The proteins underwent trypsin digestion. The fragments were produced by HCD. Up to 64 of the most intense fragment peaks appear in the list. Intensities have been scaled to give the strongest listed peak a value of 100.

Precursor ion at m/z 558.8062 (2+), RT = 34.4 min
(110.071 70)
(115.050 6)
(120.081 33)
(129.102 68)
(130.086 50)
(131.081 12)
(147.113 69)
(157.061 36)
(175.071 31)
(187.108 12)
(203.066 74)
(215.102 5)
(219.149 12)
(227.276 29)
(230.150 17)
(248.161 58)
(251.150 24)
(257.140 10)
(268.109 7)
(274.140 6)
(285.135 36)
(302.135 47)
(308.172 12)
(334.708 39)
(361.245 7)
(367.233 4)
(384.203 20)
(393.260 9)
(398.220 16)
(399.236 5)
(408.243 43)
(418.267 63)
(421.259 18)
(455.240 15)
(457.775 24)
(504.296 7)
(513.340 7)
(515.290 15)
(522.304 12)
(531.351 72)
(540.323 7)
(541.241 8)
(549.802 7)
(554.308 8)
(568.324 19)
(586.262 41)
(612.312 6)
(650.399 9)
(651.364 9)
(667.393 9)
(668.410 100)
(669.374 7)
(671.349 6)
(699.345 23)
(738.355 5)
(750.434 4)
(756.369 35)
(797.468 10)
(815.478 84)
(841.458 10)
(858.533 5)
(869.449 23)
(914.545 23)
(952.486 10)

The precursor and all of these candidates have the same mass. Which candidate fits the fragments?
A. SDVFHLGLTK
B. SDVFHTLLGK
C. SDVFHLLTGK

A, SDVFHLGLTK.

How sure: 0.99
Interpreted peaks: 668.410: y6; 815.478: y7; 203.066: b2; 531.351: y5; 110.071: imm H; 147.113: y1; 129.102: y1-H2O; 418.267: y4; 248.161: y2; 130.086: y1-NH3; 302.135: b3; 408.243: y7 2+; 586.262: b5; 334.708: y6 2+; 285.135: int FH; 756.369: b7; 120.081: imm F; 175.071: a2; 251.150: int HL; 457.775: y8 2+; 914.545: y8; 869.449: b8; 699.345: b6; 384.203: int VFH; 230.150: y2-H2O; 398.220: int FHL; 515.290: y9 2+; 455.240: int FHLG; 187.108: int DV-CO; 308.172: int HLG; 952.486: b9-H2O; 797.468: y7-H2O; 257.140: int FH-CO; 841.458: a8; 650.399: y6-H2O; 549.802: precursor-H2O 2+; 361.245: y3; 513.340: y5-H2O; 274.140: a3; 671.349: a6; 215.102: int DV; 399.236: y7-H2O 2+; 738.355: b7-H2O